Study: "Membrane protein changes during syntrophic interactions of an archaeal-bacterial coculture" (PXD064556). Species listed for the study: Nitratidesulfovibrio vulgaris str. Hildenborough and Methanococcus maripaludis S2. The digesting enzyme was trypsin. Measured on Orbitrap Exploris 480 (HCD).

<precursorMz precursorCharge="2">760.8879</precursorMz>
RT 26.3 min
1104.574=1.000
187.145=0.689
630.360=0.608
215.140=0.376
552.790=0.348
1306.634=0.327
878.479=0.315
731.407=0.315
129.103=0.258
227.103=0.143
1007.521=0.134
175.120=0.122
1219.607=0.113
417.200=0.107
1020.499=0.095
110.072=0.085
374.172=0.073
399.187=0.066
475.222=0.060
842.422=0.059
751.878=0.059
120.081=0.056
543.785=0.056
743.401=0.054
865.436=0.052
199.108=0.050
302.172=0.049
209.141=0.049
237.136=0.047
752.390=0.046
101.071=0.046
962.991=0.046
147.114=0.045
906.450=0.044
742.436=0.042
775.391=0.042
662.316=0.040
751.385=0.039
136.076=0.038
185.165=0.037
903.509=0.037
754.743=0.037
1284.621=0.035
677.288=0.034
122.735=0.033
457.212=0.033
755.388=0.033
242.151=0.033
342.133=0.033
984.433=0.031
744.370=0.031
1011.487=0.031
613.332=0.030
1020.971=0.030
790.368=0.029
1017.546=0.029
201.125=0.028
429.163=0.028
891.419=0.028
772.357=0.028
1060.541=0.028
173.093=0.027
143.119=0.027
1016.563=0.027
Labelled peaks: 175.120 [y1 +R], 630.360 [y6], 731.407 [y7 +T], 878.479 [y8 +F], 1007.521 [y9 +E], 1104.574 [y10 +P], 552.790 [y10²⁺], 1219.607 [y11 +D], 1306.634 [y12 +S], 215.140 [b2 +TL], 302.172 [b3 +S], 417.200 [b4 +D], 790.368 [b7 +PEF], 891.419 [b8 +T], 613.332 [y6-NH3], 543.785 [y10-H2O²⁺], 399.187 [b4-H2O], 772.357 [b7-H2O], 187.145 [a2], 751.878 [parent-H2O²⁺], 199.108 [internal-TP], 201.125 [internal-LS], 227.103 [internal-PE], 342.133 [internal-DPE], 374.172 [internal-PEF], 429.163 [internal-SDPE], 475.222 [internal-PEFT], 120.081 [Imm-F]
Match: TLSDPEFTPGSTLR
P(correct): 99%
Lower-ranked matches: nothing close
Chemical formula: C66H105N17O24 | Calculated monoisotopic mass: 1519.7518 Da | Share of listed intensity explained: 76% | Bond coverage: 8 of 13 | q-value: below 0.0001 | From protein: EAL domain/GGDEF domain protein (DVU_1959, Q72AN3) | Protein positions: 294-307 | Measured neutral mass: 1519.761 Da | Residues whose order the peaks leave open: T1-L2, P9-L13